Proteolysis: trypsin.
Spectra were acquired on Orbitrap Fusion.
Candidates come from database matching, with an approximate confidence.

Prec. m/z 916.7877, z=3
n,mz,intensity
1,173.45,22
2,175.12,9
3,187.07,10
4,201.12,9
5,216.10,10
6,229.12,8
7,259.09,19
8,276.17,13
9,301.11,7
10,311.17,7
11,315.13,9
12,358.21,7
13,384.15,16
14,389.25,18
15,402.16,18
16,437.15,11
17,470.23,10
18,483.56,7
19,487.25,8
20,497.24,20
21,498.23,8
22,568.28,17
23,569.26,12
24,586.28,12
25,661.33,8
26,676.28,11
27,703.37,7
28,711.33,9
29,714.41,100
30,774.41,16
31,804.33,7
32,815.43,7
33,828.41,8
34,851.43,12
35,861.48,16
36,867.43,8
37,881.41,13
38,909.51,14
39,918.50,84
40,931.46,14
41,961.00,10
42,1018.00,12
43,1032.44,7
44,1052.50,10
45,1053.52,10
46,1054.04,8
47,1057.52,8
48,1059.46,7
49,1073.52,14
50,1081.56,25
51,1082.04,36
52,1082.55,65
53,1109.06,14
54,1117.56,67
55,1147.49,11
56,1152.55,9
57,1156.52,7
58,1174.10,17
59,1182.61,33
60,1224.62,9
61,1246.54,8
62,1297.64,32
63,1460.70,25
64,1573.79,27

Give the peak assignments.
175.12 y1 +R, 276.17 y2 +T, 389.25 y3 +L, 714.41 y6 +PLD, 861.48 y7 +F, 918.50 y8 +G, 1081.56 y9 +Y, 1182.61 y10 +T, 1297.64 y11 +D, 1460.70 y12 +Y, 1573.79 y13 +L, 1018.00 y17^2, 1053.52 y18^2 +A, 1082.04 y19^2 +G, 1117.56 y20^2 +A, 1174.10 y21^2 +L, 1224.62 y22^2 +T, 187.07 b2 +GE, 301.11 b3 +N, 402.16 b4 +T, 586.28 b6 +LA, 487.25 y4-NH3, 1073.52 y19-NH3^2, 1109.06 y20-NH3^2, 384.15 b4-H2O, 497.24 b5-H2O, 568.28 b6-H2O, 569.26 b6-NH3, 201.12 internal LD-CO, 216.10 internal NT, 229.12 internal LD, 315.13 internal AGAD, 358.21 internal FPL, 1082.55 y19^2 M+1

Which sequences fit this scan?
GENTLAGADAFKLYDTYGFPLDLTR
Chance of being right: 99%

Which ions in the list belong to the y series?
y1, y2, y3, y6, y7, y8, y9, y10, y11, y12, y13, y17, y18, y19, y20, y21 and y22.

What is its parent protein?
Alanine--tRNA ligase (alaS, C0D0N9, [Clostridium] asparagiforme), residues 389 to 413.